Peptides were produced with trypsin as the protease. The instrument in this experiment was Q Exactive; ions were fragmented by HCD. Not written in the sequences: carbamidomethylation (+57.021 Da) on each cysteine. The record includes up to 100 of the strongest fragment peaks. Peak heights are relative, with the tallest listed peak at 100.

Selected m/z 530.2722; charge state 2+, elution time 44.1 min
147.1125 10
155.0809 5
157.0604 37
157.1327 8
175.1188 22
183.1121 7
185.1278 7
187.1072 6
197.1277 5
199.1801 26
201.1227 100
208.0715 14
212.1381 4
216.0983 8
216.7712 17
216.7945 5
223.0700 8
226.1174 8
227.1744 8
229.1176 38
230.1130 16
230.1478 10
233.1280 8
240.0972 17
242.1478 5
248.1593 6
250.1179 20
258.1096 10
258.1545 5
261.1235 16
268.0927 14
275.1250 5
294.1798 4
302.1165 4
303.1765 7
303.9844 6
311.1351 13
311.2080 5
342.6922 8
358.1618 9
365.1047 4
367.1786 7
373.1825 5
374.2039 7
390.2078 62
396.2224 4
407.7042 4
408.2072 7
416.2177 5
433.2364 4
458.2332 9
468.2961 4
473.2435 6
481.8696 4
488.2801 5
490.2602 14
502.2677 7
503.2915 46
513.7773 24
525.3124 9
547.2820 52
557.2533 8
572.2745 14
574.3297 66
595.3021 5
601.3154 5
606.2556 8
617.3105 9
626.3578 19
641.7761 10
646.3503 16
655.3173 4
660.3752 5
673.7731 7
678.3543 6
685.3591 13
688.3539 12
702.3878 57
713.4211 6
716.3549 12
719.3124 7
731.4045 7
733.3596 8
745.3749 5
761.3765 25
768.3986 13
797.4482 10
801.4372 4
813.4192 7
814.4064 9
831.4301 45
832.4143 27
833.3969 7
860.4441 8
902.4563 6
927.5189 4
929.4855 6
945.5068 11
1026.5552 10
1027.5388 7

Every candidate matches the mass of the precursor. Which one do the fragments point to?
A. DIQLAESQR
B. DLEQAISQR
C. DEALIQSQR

DLEQAISQR, listed as B. Number of matched b and y ions: 6 for A, 11 for B and 3 for C.

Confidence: 0.90
Ion assignments: y1 (175.1188); y2 (303.1765); y3 (390.2078); y4 (503.2915); y5 (574.3297); y6 (702.3878); y7 (831.4301); y7²⁺ (416.2177); b2 (229.1176); b3 (358.1618); b5 (557.2533); y3-NH3 (373.1825); y6-NH3 (685.3591); y6-H2O²⁺ (342.6922); y7-H2O (813.4192); y7-NH3 (814.4064); y7-NH3²⁺ (407.7042); a2 (201.1227)
Probable co-eluting peptide: TKPYIQVDVGGGQTK (3+, m/z 530.95): y1 (147.1125); b2 (230.1478); y2 (248.1593); y4 (433.2364); y5 (490.2602); y6 (547.2820); y7 (646.3503); b6 (731.4045); y8 (761.3765); y9 (860.4441); b8 (945.5068)